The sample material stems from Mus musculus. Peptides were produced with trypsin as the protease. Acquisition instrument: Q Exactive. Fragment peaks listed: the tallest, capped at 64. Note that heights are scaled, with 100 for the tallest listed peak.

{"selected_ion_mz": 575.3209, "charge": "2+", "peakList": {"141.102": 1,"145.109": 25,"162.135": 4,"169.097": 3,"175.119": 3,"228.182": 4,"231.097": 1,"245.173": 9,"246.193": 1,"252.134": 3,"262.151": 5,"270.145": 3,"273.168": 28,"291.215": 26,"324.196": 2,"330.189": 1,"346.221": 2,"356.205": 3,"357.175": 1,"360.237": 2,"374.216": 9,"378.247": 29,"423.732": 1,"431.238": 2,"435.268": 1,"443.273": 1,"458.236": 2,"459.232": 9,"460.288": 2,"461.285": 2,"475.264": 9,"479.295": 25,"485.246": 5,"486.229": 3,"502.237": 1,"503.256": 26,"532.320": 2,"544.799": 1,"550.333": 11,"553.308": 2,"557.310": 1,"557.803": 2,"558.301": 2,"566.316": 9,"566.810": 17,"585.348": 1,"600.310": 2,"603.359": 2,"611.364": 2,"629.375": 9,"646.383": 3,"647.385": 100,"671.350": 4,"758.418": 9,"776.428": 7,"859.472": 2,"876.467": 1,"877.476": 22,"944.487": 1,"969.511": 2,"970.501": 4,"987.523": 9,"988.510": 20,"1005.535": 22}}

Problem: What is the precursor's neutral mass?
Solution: 1148.627 Da, found by subtracting 1.00728 from the m/z and multiplying the difference by 2.

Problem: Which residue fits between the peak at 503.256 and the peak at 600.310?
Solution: The gap is 97.054, which matches proline (P), residue mass 97.053.

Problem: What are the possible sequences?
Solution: [iTRAQ4plex]-QTEPATSK[iTRAQ4plex]
Confidence in the match: 0.99

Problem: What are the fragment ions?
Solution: {"PA-CO internal": 141.102, "tag ion": 145.109, "PA internal": 169.097, "TE internal": 231.097, "a(1)": 245.173, "PAT-H2O internal": 252.134, "PAT internal": 270.145, "b(1)": 273.168, "y(1)": 291.215, "y(5)(2+)": 324.196, "a(2)": 346.221, "b(2)-H2O": 356.205, "PATS internal": 357.175, "y(2)-H2O": 360.237, "b(2)": 374.216, "y(2)": 378.247, "y(3)-H2O": 461.285, "a(3)": 475.264, "y(3)": 479.295, "b(3)-H2O": 485.246, "b(3)-NH3": 486.229, "b(3)": 503.256, "y(4)-H2O": 532.320, "y(4)": 550.333, "precursor-H2O(2+)": 566.316, "precursor-NH3(2+)": 566.810, "b(4)": 600.310, "y(5)-H2O": 629.375, "y(5)": 647.385, "b(5)": 671.350, "y(6)-H2O": 758.418, "y(6)": 776.428, "y(7)-H2O": 859.472, "y(7)": 877.476}

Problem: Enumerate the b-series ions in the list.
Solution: b1, b2, b3, b4 and b5.

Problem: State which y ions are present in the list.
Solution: y1, y2, y3, y4, y5, y6 and y7.

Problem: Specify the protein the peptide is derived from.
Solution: Beta-defensin 22 (Defb22, Q8BVC1), residues 44 to 51.

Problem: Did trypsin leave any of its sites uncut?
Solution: It has none.